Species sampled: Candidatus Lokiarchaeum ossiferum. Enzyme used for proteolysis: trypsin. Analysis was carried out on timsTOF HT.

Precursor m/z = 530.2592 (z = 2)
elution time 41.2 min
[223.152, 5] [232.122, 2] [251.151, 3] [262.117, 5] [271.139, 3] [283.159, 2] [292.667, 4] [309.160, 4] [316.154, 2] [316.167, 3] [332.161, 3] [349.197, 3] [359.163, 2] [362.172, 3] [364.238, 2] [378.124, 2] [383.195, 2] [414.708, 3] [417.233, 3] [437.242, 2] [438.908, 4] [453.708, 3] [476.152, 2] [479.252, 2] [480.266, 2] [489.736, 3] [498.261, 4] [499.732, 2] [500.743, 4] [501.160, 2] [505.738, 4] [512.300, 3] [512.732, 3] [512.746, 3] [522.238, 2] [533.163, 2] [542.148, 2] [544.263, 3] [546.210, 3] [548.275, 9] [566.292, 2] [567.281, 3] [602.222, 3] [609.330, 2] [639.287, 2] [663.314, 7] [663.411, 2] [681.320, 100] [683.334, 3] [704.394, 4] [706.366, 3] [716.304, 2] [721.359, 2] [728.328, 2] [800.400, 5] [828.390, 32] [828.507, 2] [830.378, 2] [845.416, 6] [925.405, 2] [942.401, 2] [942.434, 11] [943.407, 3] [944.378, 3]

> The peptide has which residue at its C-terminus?
Valine (V).

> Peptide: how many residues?
It contains 9 residues.

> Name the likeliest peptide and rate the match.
{"HIIDSDFNV": "99%"}

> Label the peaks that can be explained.
b2 251.15, b3 364.24, b5 566.29, b6 681.32, b7 828.39, b8 942.43, y3-NH3 362.17, b6-H2O 663.31, b6-H2O^2 332.16, b8-NH3 925.41, a2 223.15, a7 800.40, internal FN 262.12, internal IDS 316.15

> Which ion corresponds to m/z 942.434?
The peak at m/z 942.434 belongs to b8, i.e. the first 8 residues (HIIDSDFN), charge 1+.

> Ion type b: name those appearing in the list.
b2, b3, b5, b6, b7 and b8.

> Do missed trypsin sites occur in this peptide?
Zero.

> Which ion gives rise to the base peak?
m/z 681.320 is due to b6, that is, the first 6 residues (HIIDSD), charge 1+.